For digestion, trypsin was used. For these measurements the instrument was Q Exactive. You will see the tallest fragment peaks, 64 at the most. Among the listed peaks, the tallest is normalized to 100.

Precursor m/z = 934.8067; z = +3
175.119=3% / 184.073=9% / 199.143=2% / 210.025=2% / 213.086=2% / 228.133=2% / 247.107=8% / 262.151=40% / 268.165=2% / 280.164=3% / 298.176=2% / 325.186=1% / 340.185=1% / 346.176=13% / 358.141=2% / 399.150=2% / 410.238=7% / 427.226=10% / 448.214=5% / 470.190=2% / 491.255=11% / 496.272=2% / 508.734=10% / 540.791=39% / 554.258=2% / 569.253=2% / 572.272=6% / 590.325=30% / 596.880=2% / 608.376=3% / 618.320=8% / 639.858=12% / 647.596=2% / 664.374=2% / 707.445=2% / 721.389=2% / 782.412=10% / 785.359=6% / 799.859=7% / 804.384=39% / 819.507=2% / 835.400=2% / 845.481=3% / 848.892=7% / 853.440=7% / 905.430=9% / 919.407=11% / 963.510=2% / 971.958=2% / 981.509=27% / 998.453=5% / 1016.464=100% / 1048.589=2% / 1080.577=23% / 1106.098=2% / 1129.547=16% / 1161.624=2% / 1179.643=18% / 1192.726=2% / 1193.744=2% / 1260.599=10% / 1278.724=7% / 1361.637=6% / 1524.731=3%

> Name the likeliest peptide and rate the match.
* MPELTPLAQVVVYTMLPDGEAVADSR (confidence 95%)

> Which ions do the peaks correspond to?
175.119 y(1), 199.143 internal VV, 213.086 internal PD, 228.133 internal QV, 262.151 y(2), 340.185 internal PEL, 358.141 b(3), 399.150 internal PDGE, 410.238 internal PLAQ, 448.214 y(4), 470.190 internal PDGEA, 508.734 y(10)++, 554.258 b(5)-H2O, 569.253 internal PDGEAV, 572.272 b(5), 608.376 internal PLAQVV, 618.320 y(6), 782.412 b(7), 804.384 y(8), 853.440 b(8), 919.407 y(9), 981.509 b(9), 998.453 y(10)-H2O, 1016.464 y(10), 1080.577 b(10), 1129.547 y(11), 1161.624 b(11)-H2O, 1179.643 b(11), 1260.599 y(12), 1361.637 y(13)

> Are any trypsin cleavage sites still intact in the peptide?
There are none.

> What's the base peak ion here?
m/z 1016.464 is y(10): the last 10 residues (PDGEAVADSR), charge 1+.

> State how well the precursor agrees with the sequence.
Taking 934.8066 as the calculated m/z, the error equals +0.1 ppm.